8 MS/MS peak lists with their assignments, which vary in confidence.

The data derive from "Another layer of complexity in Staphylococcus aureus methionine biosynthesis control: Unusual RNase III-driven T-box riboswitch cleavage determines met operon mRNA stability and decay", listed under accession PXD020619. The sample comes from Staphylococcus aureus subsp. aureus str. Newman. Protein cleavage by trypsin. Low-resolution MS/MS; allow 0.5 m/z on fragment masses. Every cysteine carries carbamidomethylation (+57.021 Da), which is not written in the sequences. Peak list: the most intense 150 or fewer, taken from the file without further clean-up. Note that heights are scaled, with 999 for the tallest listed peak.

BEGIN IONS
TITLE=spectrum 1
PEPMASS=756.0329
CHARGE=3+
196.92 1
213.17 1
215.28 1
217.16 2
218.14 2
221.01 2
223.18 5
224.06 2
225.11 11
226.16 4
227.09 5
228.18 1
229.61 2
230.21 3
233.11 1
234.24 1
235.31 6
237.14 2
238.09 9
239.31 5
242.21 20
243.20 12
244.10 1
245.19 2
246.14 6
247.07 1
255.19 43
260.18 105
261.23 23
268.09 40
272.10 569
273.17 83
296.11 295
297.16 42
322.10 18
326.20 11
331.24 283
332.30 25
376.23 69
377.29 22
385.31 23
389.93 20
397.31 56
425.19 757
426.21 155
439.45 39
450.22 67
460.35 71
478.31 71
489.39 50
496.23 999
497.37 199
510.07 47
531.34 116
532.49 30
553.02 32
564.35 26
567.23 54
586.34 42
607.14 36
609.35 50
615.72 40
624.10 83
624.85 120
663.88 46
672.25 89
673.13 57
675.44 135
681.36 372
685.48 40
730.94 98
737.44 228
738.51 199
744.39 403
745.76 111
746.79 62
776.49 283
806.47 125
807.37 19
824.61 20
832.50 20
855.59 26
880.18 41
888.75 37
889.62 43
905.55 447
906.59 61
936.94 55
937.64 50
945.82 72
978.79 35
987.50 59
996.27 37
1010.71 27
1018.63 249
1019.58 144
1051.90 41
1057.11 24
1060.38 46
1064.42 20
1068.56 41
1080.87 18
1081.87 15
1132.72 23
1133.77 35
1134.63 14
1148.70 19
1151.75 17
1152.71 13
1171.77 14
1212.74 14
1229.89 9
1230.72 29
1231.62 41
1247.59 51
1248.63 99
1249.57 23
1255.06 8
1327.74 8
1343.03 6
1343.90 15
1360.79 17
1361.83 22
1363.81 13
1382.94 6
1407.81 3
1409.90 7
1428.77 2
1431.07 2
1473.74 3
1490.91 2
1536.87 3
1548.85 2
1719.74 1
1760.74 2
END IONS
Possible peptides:
1. YEDREIVINN(deam)NETGEITQK: likely
2. YEDREIVIN(deam)NNETGEITQK: long shot
Taxon: Staphylococcus aureus
Annotated peaks, taking the likeliest candidate: y(3) = 376.23; y(3) isotope = 377.29; y(4) = 489.39; b(4) = 564.35; b(11)-H2O^2 or y(12)-H2O^2 = 672.25; y(6) = 675.44; y(12)^2 or b(11)^2 = 681.36; y(13)^2 = 730.94; b(12)^2 = 745.76; y(7) = 776.49; b(6) = 806.47; b(6) isotope = 807.37; b(15)^2 = 889.62; y(8) or b(7) = 905.55; b(8) = 1018.63; b(9) = 1132.72; y(11)-NH3 = 1231.62; b(10) = 1247.59; y(11) = 1248.63; y(11) isotope = 1249.57

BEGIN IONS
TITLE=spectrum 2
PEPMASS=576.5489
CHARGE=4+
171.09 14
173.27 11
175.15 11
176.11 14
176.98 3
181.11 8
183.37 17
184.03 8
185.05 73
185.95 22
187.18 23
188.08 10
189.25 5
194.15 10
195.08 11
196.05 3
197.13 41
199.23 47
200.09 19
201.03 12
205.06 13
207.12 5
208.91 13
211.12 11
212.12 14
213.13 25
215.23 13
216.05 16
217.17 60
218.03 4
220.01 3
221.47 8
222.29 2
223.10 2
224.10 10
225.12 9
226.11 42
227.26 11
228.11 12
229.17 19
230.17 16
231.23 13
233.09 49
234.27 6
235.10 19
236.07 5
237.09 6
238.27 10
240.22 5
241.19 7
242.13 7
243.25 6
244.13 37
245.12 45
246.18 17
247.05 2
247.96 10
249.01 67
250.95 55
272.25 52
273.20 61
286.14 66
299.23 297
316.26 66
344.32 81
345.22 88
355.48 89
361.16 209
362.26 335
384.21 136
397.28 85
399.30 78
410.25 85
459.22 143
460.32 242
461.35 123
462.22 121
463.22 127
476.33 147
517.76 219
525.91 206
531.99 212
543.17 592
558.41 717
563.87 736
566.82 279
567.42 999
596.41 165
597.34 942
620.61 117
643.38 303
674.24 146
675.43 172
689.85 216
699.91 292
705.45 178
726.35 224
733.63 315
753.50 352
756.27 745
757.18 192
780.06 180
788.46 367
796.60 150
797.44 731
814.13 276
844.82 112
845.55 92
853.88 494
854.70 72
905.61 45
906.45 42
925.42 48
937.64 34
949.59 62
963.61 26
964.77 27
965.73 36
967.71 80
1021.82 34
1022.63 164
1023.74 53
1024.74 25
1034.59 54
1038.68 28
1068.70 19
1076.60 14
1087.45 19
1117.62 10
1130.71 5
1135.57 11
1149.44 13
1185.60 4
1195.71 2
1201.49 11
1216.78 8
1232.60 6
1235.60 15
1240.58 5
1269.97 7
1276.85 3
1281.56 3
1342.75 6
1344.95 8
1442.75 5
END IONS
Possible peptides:
1. QHDVK(+8)GDVYQSLSQLPESVR(+10): near certain
PTMs: a heavy SILAC label on K5 and a heavy SILAC label on R20 | Chemical formula: C86[13C]12H157N23[15N]6O34 | Calculated mass: 2302.1672 Da | Intensity explained: 32% | Taxon: Staphylococcus aureus
Annotated peaks: y(1) = 185.05; b(2)-NH3 = 249.01; y(5)^2 = 299.23; b(12)^3 = 460.32; b(4)-NH3 or y(8)^2 = 463.22; b(9)^2 = 525.91; b(14)^3 = 531.99; y(5) = 597.34; b(18)^3 or y(18)-H2O^3 = 674.24; b(12)^2 = 689.85; y(12)-H2O^2 = 699.91; b(13)^2 = 733.63; b(7) = 788.46; b(14)^2 = 797.44; y(15)^2 or b(15)-H2O^2 = 844.82; b(15)^2 = 853.88; y(8) = 925.42; y(9) = 1038.68

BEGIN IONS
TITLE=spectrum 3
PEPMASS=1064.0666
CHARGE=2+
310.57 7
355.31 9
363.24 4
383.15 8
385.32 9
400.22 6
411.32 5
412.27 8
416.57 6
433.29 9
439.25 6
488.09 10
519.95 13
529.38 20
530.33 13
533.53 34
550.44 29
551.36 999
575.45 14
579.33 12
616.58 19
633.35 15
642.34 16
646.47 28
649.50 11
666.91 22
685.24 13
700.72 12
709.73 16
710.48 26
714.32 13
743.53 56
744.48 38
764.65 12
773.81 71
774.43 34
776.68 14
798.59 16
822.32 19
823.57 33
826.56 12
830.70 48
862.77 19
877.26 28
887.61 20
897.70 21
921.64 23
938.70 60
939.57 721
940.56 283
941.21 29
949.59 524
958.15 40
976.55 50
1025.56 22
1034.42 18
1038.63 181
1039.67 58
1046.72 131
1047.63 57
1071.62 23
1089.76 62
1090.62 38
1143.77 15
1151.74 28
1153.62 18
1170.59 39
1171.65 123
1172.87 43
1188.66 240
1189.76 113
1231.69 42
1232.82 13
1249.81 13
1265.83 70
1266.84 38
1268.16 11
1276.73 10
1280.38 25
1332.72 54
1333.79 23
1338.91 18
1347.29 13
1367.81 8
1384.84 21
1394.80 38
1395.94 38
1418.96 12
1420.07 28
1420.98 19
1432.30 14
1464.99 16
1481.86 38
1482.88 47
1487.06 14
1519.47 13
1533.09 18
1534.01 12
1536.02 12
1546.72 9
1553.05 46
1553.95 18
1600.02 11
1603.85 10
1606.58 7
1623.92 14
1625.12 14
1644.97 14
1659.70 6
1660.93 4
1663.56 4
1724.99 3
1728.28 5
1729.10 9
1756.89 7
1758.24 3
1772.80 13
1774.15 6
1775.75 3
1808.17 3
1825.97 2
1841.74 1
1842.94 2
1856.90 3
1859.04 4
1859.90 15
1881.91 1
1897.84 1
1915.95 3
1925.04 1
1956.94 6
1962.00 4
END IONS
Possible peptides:
1. IVYQAASENLVPVTLEMGGK(+8): near certain
PTMs: a heavy SILAC label on K20 | Chemical formula: C88[13C]6H155N21[15N]2O30S | Calculated mass: 2126.1173 Da | Intensity explained: 42% | Taxon: Staphylococcus aureus
Annotated peaks: b(6) = 646.47; y(7) = 743.53; y(9)-H2O = 921.64; y(9) = 939.57; y(9) isotope = 940.56; y(18)^2 = 958.15; b(9) = 976.55; y(10) = 1038.63; y(10) isotope = 1039.67; b(10)-H2O = 1071.62; b(10) = 1089.76; b(10) isotope = 1090.62; y(11) = 1151.74; b(11)-H2O = 1170.59; b(11)-NH3 = 1171.65; b(11) = 1188.66; b(11) isotope = 1189.76; y(12) = 1265.83; y(12) isotope = 1266.84; b(13) = 1384.84; y(13) = 1394.80; y(13) isotope = 1395.94; y(14) = 1481.86; y(15) = 1553.05; y(15) isotope = 1553.95

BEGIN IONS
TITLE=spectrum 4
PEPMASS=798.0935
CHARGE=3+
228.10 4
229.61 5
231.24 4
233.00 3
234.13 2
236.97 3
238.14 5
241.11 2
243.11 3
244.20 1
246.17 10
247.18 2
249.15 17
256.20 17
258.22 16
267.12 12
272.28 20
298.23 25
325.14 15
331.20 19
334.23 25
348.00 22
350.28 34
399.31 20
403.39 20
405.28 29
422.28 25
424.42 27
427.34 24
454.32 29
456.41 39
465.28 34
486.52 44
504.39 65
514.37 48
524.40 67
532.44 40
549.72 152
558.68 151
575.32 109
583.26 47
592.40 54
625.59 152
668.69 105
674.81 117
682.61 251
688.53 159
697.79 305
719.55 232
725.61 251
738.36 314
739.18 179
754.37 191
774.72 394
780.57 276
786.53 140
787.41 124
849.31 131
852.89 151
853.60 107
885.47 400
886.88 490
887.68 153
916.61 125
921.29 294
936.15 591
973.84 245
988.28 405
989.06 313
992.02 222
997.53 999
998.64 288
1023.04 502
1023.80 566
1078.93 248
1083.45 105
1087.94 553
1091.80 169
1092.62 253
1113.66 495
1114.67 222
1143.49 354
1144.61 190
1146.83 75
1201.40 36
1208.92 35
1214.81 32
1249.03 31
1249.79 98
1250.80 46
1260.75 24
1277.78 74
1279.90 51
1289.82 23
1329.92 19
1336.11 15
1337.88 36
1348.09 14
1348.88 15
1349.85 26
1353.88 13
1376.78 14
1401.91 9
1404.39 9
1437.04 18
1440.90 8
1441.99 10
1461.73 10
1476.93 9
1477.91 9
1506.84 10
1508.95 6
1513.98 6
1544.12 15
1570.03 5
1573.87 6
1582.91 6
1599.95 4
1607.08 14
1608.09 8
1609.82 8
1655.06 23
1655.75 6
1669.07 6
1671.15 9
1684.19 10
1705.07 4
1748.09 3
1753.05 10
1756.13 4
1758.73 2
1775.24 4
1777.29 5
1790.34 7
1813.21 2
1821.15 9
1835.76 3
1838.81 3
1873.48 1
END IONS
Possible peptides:
1. AFEGFK(+8)VEQVK(+8)DLFYATFTK(+8): near certain
PTMs: a heavy SILAC label on K6, a heavy SILAC label on K11 and a heavy SILAC label on K20 | Chemical formula: C96[13C]18H166N18[15N]6O31 | Calculated mass: 2391.2577 Da | Intensity explained: 48% | Taxon: Staphylococcus aureus
Annotated peaks: b(3) = 348.00; b(4) = 405.28; y(4) = 504.39; y(5) = 575.32; y(10)^2 = 625.59; y(11)^2 = 674.81; y(17)^3 = 682.61; b(6) = 688.53; b(12)^2 = 697.79; y(18)^3 = 725.61; y(6) = 738.36; b(13)^2 = 754.37; y(19)^3 = 774.72; y(14)^2 = 852.89; y(7) = 885.47; b(8) = 916.61; y(15)^2 = 921.29; b(16)-H2O^2 = 936.15; y(17)^2 = 1023.04; y(18)-H2O^2 or y(18)-NH3^2 = 1078.93; y(18)^2 = 1087.94; y(9) = 1113.66; y(9) isotope = 1114.67; b(10) = 1143.49; b(10) isotope = 1144.61; y(10) = 1249.79; y(10) isotope = 1250.80; b(11) = 1279.90; b(14) = 1655.06

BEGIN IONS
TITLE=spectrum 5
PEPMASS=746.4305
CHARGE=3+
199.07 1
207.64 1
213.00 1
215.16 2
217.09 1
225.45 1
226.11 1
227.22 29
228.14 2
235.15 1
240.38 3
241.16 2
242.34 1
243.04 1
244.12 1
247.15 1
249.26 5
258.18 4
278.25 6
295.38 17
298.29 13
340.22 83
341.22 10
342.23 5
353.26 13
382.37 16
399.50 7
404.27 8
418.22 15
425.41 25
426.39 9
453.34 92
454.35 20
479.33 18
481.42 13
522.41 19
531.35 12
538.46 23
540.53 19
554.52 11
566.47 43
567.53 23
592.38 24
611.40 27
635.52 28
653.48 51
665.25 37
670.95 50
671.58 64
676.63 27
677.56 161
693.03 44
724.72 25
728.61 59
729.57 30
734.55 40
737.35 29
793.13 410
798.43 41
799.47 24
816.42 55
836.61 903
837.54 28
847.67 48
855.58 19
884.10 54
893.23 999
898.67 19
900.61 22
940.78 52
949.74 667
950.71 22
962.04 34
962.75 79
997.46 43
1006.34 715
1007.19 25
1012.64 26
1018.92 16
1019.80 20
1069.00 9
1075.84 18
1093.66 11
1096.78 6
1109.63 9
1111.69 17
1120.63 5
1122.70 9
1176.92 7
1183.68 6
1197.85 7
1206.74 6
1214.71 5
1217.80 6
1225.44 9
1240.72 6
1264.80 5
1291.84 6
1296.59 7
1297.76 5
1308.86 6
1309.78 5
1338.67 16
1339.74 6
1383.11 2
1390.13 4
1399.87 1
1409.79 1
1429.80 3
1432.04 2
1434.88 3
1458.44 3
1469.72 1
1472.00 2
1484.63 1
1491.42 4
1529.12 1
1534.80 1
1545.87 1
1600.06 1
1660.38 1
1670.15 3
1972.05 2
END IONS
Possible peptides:
1. LLIILSPSGAYYGGETLK(+8)PTK(+8): very likely
PTMs: a heavy SILAC label on K18 and a heavy SILAC label on K21 | Chemical formula: C92[13C]12H169N19[15N]4O30 | Calculated mass: 2236.2690 Da | Intensity explained: 71% | Taxon: Staphylococcus aureus
Annotated peaks: b(2) = 227.22; b(3) = 340.22; b(4) = 453.34; b(4) isotope = 454.35; a(5) = 538.46; b(5) = 566.47; b(6)-H2O = 635.52; b(6) = 653.48; y(15)^2 = 793.13; y(16)^2 = 836.61; y(17)-H2O^2 = 884.10; y(17)^2 = 893.23; y(18)^2 = 949.74; y(19)^2 = 1006.34

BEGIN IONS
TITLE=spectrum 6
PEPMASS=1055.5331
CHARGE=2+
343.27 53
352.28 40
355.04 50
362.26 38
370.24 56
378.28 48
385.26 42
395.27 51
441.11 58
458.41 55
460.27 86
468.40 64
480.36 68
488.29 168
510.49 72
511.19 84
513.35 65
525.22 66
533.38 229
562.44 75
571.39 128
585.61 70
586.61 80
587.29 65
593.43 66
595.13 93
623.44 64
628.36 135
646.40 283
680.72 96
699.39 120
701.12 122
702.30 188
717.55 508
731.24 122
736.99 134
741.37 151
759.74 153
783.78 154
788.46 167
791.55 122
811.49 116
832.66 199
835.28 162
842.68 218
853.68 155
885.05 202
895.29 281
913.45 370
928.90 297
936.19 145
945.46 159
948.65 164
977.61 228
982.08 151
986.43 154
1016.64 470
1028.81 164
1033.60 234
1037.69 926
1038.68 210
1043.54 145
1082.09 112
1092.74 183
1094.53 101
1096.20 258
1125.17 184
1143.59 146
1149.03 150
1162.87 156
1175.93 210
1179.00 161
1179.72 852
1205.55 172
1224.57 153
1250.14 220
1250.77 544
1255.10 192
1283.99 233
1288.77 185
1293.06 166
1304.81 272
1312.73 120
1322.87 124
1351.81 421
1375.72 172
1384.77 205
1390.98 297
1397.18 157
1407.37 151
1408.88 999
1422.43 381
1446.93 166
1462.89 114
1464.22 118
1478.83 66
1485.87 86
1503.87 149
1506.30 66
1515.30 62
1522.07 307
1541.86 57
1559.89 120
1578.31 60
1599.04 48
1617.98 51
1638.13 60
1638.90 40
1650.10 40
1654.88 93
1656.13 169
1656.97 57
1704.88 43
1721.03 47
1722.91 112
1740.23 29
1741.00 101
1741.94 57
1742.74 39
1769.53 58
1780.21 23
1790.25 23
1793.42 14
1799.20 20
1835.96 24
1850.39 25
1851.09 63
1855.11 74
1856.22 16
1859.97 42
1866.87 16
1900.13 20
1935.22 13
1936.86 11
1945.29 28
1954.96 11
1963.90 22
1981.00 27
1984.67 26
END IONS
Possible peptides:
1. ADALSMIGTAYEVAALYNTK(+8): near certain
PTMs: a heavy SILAC label on K20 | Chemical formula: C87[13C]6H148N20[15N]2O31S | Calculated mass: 2109.0544 Da | Intensity explained: 34%
Annotated peaks: a(4) = 343.27; y(3)-H2O = 352.28; y(3) = 370.24; b(5) = 458.41; y(4) = 533.38; b(6)-H2O = 571.39; y(5) = 646.40; y(6) = 717.55; b(8)-H2O = 741.37; y(7) = 788.46; b(10)-H2O = 913.45; y(9) = 1016.64; b(11) = 1094.53; y(10) = 1179.72; y(11) = 1250.77; b(13)-H2O = 1304.81; b(13) = 1322.87; y(12) = 1351.81; b(14)-H2O = 1375.72; y(13) = 1408.88; y(14)-H2O = 1503.87; y(14) = 1522.07; b(16)-H2O = 1559.89; b(17)-H2O or y(16)-NH3 = 1722.91; b(17) = 1741.00; b(17) isotope = 1741.94; y(17)-NH3 = 1835.96; b(18) = 1855.11; b(18) isotope = 1856.22

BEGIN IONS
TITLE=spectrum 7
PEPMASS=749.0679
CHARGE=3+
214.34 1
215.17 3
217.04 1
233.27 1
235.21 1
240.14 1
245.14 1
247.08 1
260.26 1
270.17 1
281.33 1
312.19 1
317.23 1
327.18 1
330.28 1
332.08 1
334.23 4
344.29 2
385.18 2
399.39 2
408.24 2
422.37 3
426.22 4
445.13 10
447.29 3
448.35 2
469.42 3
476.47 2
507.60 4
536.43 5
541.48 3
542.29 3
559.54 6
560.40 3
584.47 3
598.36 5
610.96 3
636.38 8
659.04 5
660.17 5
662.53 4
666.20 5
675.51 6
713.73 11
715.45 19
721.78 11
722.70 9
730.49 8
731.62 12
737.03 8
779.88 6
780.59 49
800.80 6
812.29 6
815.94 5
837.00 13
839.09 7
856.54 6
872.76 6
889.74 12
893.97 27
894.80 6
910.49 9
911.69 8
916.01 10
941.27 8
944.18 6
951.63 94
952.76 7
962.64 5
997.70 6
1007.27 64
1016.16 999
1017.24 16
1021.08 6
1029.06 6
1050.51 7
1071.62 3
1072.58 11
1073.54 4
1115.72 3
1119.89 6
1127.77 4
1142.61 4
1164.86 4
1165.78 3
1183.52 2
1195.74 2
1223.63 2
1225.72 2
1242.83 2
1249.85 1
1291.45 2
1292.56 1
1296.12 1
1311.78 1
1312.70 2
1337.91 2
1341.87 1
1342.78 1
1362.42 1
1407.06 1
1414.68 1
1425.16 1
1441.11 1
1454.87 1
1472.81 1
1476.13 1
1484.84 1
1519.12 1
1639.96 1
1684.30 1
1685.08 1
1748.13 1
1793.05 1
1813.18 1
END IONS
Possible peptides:
1. TIEDNLSELILDGNQIEGK(+8)K(+8): very likely
PTMs: a heavy SILAC label on K19 and a heavy SILAC label on K20 | Chemical formula: C83[13C]12H161N21[15N]4O36 | Calculated mass: 2244.1820 Da | Intensity explained: 74% | Taxon: Staphylococcus aureus
Annotated peaks: y(14)^2 = 780.59; y(16)^2 = 893.97; y(17)^2 = 951.63; y(18)-H2O^2 = 1007.27; y(18)^2 = 1016.16

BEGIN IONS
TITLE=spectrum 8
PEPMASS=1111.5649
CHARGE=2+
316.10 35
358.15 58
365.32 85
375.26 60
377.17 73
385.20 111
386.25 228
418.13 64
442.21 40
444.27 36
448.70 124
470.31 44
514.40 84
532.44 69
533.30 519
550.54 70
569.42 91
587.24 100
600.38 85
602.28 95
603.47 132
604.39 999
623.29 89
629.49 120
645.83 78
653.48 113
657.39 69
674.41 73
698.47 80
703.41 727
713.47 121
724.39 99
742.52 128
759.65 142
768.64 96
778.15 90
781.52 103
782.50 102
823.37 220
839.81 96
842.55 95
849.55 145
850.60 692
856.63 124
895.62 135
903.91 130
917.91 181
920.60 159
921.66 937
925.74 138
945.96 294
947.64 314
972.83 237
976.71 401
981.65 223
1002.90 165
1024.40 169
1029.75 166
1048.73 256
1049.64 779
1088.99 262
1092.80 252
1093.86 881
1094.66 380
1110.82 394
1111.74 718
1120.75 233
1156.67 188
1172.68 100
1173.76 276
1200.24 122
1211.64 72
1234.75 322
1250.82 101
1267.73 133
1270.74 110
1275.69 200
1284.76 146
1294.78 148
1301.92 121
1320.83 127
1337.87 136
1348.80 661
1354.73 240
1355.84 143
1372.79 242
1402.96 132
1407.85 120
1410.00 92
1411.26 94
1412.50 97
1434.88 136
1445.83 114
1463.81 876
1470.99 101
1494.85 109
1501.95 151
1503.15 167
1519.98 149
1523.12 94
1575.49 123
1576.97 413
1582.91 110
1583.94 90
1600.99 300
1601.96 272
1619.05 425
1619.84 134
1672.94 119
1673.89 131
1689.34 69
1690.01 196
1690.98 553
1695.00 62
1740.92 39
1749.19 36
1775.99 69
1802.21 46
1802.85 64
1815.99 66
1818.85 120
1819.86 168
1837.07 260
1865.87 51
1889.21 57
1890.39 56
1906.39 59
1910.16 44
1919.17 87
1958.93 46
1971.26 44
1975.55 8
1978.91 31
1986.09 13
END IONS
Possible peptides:
1. FLASLNLDNNAQAFVAFSNR(+10): near certain
PTMs: a heavy SILAC label on R20 | Chemical formula: C93[13C]6H150N24[15N]4O30 | Calculated mass: 2221.1155 Da | Intensity explained: 48% | Taxon: Staphylococcus aureus
Annotated peaks: y(3) = 386.25; b(5)-H2O = 514.40; b(5) = 532.44; y(4) = 533.30; y(5) = 604.39; b(6)-NH3 = 629.49; y(6) = 703.41; b(7)-NH3 = 742.52; b(7) = 759.65; y(7) = 850.60; b(8)-H2O = 856.63; y(8) = 921.66; y(18)^2 = 981.65; y(9) = 1049.64; y(10) = 1120.75; b(11)-NH3 = 1156.67; b(11) = 1173.76; y(11) = 1234.75; b(12)-NH3 = 1284.76; b(12) = 1301.92; y(12) = 1348.80; b(13)-H2O = 1354.73; b(13)-H2O isotope = 1355.84; b(13) = 1372.79; y(13)-H2O = 1445.83; y(13) = 1463.81; b(14)-H2O = 1501.95; b(14)-H2O isotope = 1503.15; b(14) = 1519.98; y(14) = 1576.97; b(15)-H2O = 1600.99; b(15) = 1619.05; b(16)-NH3 or y(15)-H2O = 1672.94; b(16) = 1690.01; y(15) = 1690.98; b(17) = 1837.07